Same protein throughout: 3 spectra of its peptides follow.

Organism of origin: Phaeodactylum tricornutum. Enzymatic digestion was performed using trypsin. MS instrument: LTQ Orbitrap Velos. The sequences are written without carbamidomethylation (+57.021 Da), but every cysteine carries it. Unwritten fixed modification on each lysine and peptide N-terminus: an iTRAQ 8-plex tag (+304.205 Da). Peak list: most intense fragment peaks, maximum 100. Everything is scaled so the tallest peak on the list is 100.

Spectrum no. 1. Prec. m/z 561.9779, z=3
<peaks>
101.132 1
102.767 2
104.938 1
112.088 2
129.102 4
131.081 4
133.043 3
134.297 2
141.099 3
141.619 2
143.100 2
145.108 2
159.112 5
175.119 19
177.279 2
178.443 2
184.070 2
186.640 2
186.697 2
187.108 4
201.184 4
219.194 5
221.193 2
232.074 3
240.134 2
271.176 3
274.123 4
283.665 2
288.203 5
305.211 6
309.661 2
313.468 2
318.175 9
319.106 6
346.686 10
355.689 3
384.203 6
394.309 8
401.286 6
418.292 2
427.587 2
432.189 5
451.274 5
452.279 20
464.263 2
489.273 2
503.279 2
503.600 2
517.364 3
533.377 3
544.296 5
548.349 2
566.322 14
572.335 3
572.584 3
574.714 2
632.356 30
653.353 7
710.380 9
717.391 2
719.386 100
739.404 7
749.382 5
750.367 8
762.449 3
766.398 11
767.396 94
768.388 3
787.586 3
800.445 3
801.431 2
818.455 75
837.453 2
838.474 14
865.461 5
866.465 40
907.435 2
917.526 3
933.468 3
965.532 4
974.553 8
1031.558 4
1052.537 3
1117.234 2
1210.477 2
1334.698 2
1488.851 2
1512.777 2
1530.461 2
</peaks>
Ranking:
  FNSGGVVSACLIR, almost certain
Fragment assignments: 719.386 is y6 | 767.396 is b5 | 818.455 is y7 | 866.465 is b6 | 632.356 is y5 | 452.279 is b1 | 175.119 is y1 | 566.322 is b2 | 838.474 is a6 | 710.380 is b4 | 750.367 is b5-NH3 | 974.553 is y9 | 653.353 is b3 | 739.404 is a5 | 305.211 is whole tag | 401.286 is y3 | 319.106 is int(SAC) | 544.296 is y4-NH3 | 288.203 is y2 | 749.382 is b5-H2O | 432.189 is int(SACL) | 159.112 is int(VS-CO) | 965.532 is b7 | 187.108 is int(VS) | 1031.558 is y10 | 274.123 is int(CL) | 232.074 is int(AC) | 917.526 is y8 | 800.445 is y7-H2O | 271.176 is y2-NH3 | 133.043 is C(cam) immonium | 801.431 is y7-NH3 | 112.088 is R-NH3 immonium

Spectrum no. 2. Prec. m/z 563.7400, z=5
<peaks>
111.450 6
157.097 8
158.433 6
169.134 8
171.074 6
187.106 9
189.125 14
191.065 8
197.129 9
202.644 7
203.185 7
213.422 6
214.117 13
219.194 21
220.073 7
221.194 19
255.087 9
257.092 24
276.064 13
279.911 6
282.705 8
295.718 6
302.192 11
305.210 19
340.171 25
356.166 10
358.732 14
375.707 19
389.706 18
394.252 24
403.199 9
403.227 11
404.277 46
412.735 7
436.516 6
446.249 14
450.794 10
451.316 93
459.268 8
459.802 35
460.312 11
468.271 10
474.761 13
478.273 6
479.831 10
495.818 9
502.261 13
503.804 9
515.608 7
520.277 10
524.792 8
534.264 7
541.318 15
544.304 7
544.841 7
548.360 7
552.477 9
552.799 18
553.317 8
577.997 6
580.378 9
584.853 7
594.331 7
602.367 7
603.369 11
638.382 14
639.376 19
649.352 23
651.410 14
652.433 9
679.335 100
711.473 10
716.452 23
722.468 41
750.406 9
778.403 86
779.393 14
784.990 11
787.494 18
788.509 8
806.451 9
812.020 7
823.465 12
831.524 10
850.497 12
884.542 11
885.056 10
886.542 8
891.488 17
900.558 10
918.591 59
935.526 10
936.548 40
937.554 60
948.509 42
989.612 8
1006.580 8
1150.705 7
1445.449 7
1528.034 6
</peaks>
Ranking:
  VCDVLGVGAAFKAPVGTIK, almost certain
Fragment assignments: 679.335 is b3 | 451.316 is y1 | 778.403 is b4 | 918.591 is y6 | 404.277 is b1 | 948.509 is b6 | 722.468 is y4 | 459.802 is y6^2+ | 305.210 is whole tag | 891.488 is b5 | 651.410 is int(AFK) | 214.117 is int(GVG) | 884.542 is y12^2+ | 784.990 is y9^2+ | 450.794 is y6-H2O^2+ | 711.473 is y8^2+ | 750.406 is a4 | 989.612 is y7 | 282.705 is y2^2+ | 812.020 is y10-NH3^2+

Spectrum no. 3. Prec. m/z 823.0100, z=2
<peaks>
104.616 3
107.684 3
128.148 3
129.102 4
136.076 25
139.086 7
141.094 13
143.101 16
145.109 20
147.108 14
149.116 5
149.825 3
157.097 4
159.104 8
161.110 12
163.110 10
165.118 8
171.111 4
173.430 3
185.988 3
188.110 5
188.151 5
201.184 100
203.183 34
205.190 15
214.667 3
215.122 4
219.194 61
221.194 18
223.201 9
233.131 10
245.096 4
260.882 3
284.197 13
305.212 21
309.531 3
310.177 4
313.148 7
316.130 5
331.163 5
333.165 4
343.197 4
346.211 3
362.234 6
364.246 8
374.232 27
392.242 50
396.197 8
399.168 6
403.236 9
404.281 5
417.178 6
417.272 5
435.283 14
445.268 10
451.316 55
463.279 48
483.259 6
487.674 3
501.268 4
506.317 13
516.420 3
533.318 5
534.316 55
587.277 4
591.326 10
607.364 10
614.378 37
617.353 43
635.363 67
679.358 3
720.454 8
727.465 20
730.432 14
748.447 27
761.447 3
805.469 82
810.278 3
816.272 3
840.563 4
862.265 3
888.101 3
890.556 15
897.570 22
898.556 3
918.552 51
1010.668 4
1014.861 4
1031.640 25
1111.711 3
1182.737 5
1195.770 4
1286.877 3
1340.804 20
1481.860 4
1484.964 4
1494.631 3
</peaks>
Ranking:
  SAATIGLLYK, almost certain
Fragment assignments: 805.469 is b6 | 635.363 is b4 | 534.316 is b3 | 451.316 is y1 | 918.552 is b7 | 392.242 is b1 | 463.279 is b2 | 617.353 is b4-H2O | 614.378 is y2 | 748.447 is b5 | 1031.640 is b8 | 136.076 is Y immonium | 897.570 is y5 | 305.212 is whole tag | 727.465 is y3 | 890.556 is a7 | 730.432 is b5-H2O | 435.283 is a2 | 506.317 is a3 | 284.197 is int(IGL) | 445.268 is b2-H2O | 720.454 is a5 | 364.246 is a1 | 1182.737 is y8 | 343.197 is int(ATIG) | 171.111 is int(IG) | 1111.711 is y7

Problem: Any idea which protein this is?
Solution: Uncharacterized protein (PHATRDRAFT_50236, B7GDE6).

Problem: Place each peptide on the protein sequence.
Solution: SAATIGLLYK (174-183), VCDVLGVGAAFKAPVGTIK (201-219), FNSGGVVSACLIR (222-234).

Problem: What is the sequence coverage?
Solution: The covered part amounts to 42 of 264 residues (16%).